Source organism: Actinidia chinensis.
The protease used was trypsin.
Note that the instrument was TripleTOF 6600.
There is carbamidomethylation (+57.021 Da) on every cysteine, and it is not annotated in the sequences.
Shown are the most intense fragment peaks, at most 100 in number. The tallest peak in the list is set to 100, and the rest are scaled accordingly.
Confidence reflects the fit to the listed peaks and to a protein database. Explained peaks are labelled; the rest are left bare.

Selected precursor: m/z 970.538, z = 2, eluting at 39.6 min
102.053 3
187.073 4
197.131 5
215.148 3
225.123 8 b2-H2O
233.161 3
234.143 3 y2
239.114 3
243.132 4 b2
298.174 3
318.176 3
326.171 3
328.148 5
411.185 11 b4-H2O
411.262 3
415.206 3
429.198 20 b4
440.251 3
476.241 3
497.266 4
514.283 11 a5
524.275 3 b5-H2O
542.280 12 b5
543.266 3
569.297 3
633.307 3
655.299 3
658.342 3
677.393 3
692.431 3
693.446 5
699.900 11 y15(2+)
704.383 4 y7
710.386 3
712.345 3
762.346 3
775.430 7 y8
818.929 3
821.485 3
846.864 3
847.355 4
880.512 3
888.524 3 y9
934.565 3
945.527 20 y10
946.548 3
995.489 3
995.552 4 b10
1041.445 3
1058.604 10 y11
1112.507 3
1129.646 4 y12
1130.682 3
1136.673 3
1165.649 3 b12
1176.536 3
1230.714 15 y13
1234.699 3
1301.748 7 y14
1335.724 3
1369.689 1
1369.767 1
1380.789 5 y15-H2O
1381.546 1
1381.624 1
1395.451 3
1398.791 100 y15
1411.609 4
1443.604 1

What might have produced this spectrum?
1. EIEGLPATALGLAAQTAVSK (0.99)

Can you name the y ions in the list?
y2, y7, y8, y9, y10, y11, y12, y13, y14 and y15.

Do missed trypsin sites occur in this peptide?
Count: 0.

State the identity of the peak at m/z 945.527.
m/z 945.527: y10, the last 10 residues (GLAAQTAVSK), charge 1+.

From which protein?
oligopeptidase A (CEY00_Acc05914, A0A2R6RKS5), residues 269 to 288; the same sequence is also encoded elsewhere (other genes: 2).